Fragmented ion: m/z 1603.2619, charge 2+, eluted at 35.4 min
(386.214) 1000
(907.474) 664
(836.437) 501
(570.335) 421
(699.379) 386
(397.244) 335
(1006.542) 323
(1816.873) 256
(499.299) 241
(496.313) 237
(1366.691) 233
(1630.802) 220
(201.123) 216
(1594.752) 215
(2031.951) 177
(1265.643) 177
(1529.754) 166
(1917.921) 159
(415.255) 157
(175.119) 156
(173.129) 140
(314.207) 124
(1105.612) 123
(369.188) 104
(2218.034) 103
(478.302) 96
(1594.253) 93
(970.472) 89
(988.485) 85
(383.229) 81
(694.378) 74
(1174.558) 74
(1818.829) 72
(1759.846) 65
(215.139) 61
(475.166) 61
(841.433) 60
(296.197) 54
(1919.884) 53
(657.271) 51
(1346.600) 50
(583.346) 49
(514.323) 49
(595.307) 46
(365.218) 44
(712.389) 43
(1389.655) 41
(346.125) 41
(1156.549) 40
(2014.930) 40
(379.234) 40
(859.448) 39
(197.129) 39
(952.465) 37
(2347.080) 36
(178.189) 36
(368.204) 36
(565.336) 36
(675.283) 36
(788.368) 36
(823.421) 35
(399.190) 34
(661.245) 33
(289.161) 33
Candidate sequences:
  SILTVSEEEWNTGETYTC(cam)VVAHEALPNR, probability 0.99
Elemental formula: C138H213N37O49S; Theoretical neutral mass: 3204.5034 Da; Mass error: +1.8 ppm; Protein match: Immunoglobulin heavy constant mu (IGHM, P01871); Residues: 396-423; Protein's organism: Homo sapiens; Neutral mass: 3204.509 Da; Specificity: one end was not made by the enzyme
Fragment matches:
173.129: a2
175.119: y1
197.129: int. LT-H2O
201.123: b2
215.139: int. LT
289.161: y2
296.197: b3-H2O
314.207: b3
346.125: int. SEE
368.204: y3-H2O
369.188: y3-NH3
386.214: y3
397.244: b4-H2O
415.255: b4
475.166: int. SEEE
496.313: b5-H2O
499.299: y4
514.323: b5
570.335: y5
583.346: b6-H2O
699.379: y6
712.389: b7-H2O
836.437: y7
841.433: b8-H2O
859.448: b8
907.474: y8
970.472: b9-H2O
988.485: b9
1006.542: y9
1105.612: y10
1156.549: b10-H2O
1174.558: b10
1265.643: y11
1346.600: y23^2
1366.691: y12
1389.655: b12
1529.754: y13
1594.253: parent-H2O^2
1594.752: parent-NH3^2
1630.802: y14
1759.846: y15
1816.873: y16
1917.921: y17
2014.930: y18-NH3
2031.951: y18
2218.034: y19
2347.080: y20

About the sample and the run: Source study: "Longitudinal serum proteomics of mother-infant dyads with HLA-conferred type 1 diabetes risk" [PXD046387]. The specimen is from Homo sapiens. The sample: material: serum; clinical group: HLA-conferred type 1 diabetes risk; time: time of delivery. Proteins were proteolysed with trypsin. Tandem mass spectra were obtained on Q Exactive HF by means of HCD fragmentation.